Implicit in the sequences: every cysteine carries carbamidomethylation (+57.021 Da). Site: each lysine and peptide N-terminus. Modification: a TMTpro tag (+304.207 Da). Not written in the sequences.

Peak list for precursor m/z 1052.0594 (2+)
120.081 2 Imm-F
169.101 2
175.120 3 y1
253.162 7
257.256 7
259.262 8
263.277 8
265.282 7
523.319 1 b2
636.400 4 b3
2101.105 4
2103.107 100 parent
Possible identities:
#1 AFIPAIDSFGFETDLR (0.60)
#2 none of these (0.40)
Precursor neutral mass: 2102.104 Da

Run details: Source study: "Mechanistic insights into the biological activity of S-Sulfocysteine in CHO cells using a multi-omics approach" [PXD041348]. Sample: Cricetulus griseus. The sample: run type: fraction series; strain: CHO-K1 GS; material: cells; extract: tryptic peptides, high pH reversed-phase fraction; fraction: fraction 3. The sample was digested using trypsin. MS instrument: timsTOF Pro.